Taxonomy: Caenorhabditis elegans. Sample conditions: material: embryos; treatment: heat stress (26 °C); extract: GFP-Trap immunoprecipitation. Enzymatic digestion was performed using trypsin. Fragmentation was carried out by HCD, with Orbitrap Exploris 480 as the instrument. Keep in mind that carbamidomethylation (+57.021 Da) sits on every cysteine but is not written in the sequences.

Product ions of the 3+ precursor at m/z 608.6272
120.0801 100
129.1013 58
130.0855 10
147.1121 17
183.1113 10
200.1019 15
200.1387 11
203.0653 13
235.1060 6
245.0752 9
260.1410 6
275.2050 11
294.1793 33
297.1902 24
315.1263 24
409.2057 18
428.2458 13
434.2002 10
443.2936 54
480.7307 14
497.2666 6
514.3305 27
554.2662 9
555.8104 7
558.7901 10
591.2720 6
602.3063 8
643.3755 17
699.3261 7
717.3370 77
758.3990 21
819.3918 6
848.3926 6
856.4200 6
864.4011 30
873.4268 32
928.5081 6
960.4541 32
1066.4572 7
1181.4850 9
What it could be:
#1 KADLSSDFSDDEAPAKK [secure, 99%]
Calculated monoisotopic mass: 1822.8585 Da
Mass error: +0.7 ppm
Explained intensity: 81%
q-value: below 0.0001
Precursor neutral mass: 1822.860 Da
Assignments: 147.1121 y(1) | 275.2050 y(2) | 443.2936 y(4) | 514.3305 y(5) | 643.3755 y(6) | 758.3990 y(7) | 873.4268 y(8) | 960.4541 y(9) | 480.7307 y(9)++ | 554.2662 y(10)++ | 848.3926 y(16)++ | 200.1387 b(2) | 428.2458 b(4) | 602.3063 b(6) | 717.3370 b(7) | 864.4011 b(8) | 1066.4572 b(10) | 1181.4850 b(11) | 129.1013 y(1)-H2O | 130.0855 y(1)-NH3 | 183.1113 b(2)-NH3 | 497.2666 b(5)-H2O | 699.3261 b(7)-H2O | 203.0653 SD internal | 235.1060 FS internal | 245.0752 DE internal | 297.1902 PAK internal | 120.0801 immonium F